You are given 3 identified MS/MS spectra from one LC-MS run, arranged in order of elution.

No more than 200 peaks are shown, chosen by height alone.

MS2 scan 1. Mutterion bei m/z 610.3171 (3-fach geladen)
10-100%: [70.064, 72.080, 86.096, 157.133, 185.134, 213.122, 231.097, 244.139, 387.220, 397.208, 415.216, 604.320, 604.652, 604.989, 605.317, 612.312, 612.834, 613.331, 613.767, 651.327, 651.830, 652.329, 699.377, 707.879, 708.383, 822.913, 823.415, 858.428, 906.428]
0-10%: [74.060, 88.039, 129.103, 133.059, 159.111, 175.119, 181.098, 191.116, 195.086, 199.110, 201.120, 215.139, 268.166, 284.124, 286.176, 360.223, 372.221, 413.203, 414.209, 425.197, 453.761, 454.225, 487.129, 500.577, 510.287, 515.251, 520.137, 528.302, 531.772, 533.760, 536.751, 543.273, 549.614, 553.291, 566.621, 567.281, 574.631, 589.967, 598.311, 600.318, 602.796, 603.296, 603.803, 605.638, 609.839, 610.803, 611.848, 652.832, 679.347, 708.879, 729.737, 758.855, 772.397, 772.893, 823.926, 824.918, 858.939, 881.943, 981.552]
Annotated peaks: 175.12 [y1 +R], 906.43 [y7], 602.80 [y10++ +GQL], 651.33 [y11++ +P], 707.88 [y12++ +I], 772.40 [y13++ +E], 822.91 [y14++ +T], 858.43 [y15++ +A], 286.18 [b3 +LAT], 415.22 [b4 +E], 528.30 [b5 +I], 268.17 [b3-H2O], 397.21 [b4-H2O], 510.29 [b5-H2O], 157.13 [a2], 604.32 [parent-H2O+++], 604.65 [parent-NH3+++], 231.10 [int(TE)], 70.06 [immonium P], 74.06 [immonium T], 86.10 [immonium L/I], 88.04 [immonium D], 603.30 [y10++ isotope], 603.80 [y10++ 2nd isotope], 604.99 [parent-NH3+++ isotope], 605.32 [parent-NH3+++ 2nd isotope], 651.83 [y11++ isotope], 652.33 [y11++ 2nd isotope], 652.83 [y11++ 3rd isotope], 708.38 [y12++ isotope], 708.88 [y12++ 2nd isotope], 772.89 [y13++ isotope], 823.42 [y14++ isotope]
Best candidate: LATEIPGQLPEKDFDR (99%)
Precursor error: -3.9 ppm; Taxon: Methylotuvimicrobium alcaliphilum

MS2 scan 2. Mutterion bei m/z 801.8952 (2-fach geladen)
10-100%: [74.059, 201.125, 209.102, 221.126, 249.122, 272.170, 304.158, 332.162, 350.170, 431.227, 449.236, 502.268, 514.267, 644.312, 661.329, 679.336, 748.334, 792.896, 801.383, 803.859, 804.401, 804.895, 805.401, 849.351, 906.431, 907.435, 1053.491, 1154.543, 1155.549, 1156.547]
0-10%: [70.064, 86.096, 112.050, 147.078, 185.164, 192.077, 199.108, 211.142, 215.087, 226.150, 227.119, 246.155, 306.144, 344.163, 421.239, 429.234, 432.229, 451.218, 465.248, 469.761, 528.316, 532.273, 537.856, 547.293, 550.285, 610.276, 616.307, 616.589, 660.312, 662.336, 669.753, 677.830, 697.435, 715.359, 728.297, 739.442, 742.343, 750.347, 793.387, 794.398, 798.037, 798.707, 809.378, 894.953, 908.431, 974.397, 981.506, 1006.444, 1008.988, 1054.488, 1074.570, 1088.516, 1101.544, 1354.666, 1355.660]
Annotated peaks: 809.38 [y7], 906.43 [y8 +P], 1053.49 [y9 +F], 1154.54 [y10 +T], 1354.67 [y12 +TV], 677.83 [y12++], 249.12 [b2 +TF], 350.17 [b3 +T], 449.24 [b4 +V], 550.29 [b5 +T], 201.13 [y2-NH3], 332.16 [b3-H2O], 431.23 [b4-H2O], 532.27 [b5-H2O], 679.34 [b6-H2O], 74.06 [a1], 221.13 [a2], 792.90 [parent-H2O++], 793.39 [parent-NH3++], 70.06 [immonium P], 432.23 [b4-H2O isotope], 907.44 [y8 isotope], 908.43 [y8 2nd isotope], 1054.49 [y9 isotope], 1155.55 [y10 isotope], 1156.55 [y10 2nd isotope], 1355.66 [y12 isotope]
Best candidate: TFTVTFPEQYGNAK (90%)
Precursor error: +2.0 ppm; Taxon: Methylotuvimicrobium alcaliphilum

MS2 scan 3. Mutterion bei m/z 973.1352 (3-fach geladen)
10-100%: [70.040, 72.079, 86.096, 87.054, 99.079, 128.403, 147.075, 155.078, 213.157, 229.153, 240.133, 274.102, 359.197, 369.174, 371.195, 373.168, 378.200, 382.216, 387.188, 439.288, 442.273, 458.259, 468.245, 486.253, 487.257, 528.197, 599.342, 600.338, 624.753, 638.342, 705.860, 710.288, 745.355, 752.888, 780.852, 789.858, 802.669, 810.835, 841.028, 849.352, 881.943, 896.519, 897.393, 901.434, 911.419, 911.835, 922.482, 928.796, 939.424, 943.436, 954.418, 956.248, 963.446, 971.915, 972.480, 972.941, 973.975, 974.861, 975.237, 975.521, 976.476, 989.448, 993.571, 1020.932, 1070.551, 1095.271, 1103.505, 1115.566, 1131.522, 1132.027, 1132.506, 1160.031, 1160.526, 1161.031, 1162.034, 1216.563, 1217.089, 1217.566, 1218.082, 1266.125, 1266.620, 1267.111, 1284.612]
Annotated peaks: 963.45 [y8], 989.45 [y18++], 1131.52 [y21++ +GNL], 1160.03 [y22++ +G], 1216.56 [y23++ +L], 1266.13 [y24++ +V], 274.10 [b3 +GTD], 387.19 [b4 +I], 486.25 [b5 +V], 599.34 [b6 +L], 369.17 [b4-H2O], 468.25 [b5-H2O], 638.34 [b7-H2O], 922.48 [b10-H2O], 458.26 [a5], 371.20 [int(ALGE)], 72.08 [immonium V], 86.10 [immonium L/I], 87.05 [immonium N], 487.26 [b5 isotope], 1132.03 [y21++ isotope], 1160.53 [y22++ isotope], 1161.03 [y22++ 2nd isotope], 1266.62 [y24++ isotope], 1267.11 [y24++ 2nd isotope]
Best candidate: GTDIVLGGNLDAELSALGEEASEEDREK (90%)
Precursor error: +0.1 ppm; Taxon: Methylotuvimicrobium alcaliphilum

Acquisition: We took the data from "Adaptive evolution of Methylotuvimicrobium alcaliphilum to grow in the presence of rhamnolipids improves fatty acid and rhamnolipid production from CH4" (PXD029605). The sample was obtained from Methylotuvimicrobium alcaliphilum 20Z. Batch cultures in 10 ml Pi medium (3% NaCl) under methane:air at 30°C; cells harvested at 24 and 48 h, stored at −80°C; whole-proteome digestion and LC-MS/MS per published protocol; label-free NSAF quantification. The peptides result from digestion with trypsin. The measurements were made on 6550 iFunnel Q-TOF LC/MS.